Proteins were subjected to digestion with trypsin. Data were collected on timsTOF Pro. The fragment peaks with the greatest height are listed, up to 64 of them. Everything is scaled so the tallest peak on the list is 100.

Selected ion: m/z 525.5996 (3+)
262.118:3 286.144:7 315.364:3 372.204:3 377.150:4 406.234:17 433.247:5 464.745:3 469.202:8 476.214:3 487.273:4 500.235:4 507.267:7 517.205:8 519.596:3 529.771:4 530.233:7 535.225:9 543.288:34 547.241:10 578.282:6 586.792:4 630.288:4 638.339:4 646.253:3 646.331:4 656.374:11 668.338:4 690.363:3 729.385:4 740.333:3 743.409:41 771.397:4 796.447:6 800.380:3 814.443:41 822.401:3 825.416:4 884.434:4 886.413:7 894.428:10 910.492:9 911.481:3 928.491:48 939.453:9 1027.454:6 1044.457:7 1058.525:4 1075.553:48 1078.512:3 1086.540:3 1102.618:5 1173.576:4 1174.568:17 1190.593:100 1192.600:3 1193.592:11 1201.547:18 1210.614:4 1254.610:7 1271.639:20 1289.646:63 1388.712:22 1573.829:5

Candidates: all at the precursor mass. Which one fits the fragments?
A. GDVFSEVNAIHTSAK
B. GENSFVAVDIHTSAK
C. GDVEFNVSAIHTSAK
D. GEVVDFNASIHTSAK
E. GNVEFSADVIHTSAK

Pick D, GEVVDFNASIHTSAK.

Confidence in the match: almost certain, 99%
Fragment matches: 262.118 is int FN; 286.144 is b3; 372.204 is y7²⁺; 406.234 is y4; 464.745 is y9²⁺; 476.214 is int VDFN; 500.235 is b5; 519.596 is precursor-H2O³⁺; 529.771 is y10-NH3²⁺; 543.288 is y5; 586.792 is y11-H2O²⁺; 656.374 is y6; 743.409 is y7; 796.447 is y8-H2O; 814.443 is y8; 910.492 is y9-H2O; 928.491 is y9; 1058.525 is y10-NH3; 1075.553 is y10; 1173.576 is y11-NH3; 1190.593 is y11; 1271.639 is y12-H2O; 1289.646 is y12; 1388.712 is y13